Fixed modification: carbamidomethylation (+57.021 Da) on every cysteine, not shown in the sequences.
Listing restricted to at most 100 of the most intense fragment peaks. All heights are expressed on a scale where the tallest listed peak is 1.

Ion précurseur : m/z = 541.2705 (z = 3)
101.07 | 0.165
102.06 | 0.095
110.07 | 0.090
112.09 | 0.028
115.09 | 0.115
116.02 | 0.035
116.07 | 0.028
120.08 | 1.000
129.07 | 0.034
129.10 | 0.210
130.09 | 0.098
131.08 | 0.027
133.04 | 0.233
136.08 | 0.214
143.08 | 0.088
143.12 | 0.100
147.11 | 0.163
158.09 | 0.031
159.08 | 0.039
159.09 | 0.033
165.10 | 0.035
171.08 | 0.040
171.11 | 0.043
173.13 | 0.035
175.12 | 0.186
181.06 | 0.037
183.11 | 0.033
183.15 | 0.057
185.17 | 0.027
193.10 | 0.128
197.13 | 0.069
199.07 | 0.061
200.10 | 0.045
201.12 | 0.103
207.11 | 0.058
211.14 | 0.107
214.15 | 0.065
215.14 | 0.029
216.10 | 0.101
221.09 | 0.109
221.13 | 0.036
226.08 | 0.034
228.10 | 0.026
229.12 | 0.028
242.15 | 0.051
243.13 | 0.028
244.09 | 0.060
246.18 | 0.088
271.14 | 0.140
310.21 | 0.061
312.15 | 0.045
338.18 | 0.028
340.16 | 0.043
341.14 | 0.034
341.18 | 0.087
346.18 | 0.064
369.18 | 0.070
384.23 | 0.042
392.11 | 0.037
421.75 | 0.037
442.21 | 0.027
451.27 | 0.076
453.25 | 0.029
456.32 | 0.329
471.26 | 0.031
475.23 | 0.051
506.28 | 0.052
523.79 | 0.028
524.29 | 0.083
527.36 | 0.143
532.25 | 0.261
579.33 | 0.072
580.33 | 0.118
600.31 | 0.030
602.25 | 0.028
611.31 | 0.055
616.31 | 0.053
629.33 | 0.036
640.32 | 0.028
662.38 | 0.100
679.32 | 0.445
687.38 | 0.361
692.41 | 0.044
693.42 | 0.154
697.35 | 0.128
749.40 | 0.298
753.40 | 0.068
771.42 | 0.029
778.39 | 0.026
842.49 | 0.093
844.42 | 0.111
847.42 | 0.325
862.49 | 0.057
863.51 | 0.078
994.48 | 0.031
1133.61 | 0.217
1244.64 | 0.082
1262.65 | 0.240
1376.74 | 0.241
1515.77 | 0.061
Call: DIKPENFVFGEGNR - 99%
Molecular formula: C72H108N20O23; Calculated monoisotopic mass: 1620.7896 Da; Precursor error: +0.0 ppm; Intensity explained: 27%; Bond coverage: 8 of 13; From protein: non-specific serine/threonine protein kinase (Tb03.30P12.180, Q57ZE8); Position in protein: 164-177; Species: Trypanosoma brucei; Measured neutral mass: 1620.790 Da; Order taken from the database: D1-I2, K3-N6, G12-N13
Labelled peaks:
120.08  F immonium
679.32  y6
532.25  y5
175.12  y1
697.35  b6
844.42  b7
201.12  a2
102.06  E immonium
346.18  y3
244.09  internal GEG
475.23  y4
340.16  y6(2+)
341.14  internal PEN
226.08  internal GEG-18
158.09  y1-17
112.09  R-17 immonium
229.12  b2
778.39  y7

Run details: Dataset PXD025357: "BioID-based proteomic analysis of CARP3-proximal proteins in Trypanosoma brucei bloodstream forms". Sampled organism(s): Trypanosoma brucei. Experimental condition: material: cells; time: bloodstream form. The proteins were cleaved with trypsin. Recorded on Q Exactive. Fragment peaks have been charge-reduced to 1+ wherever their charge could be determined.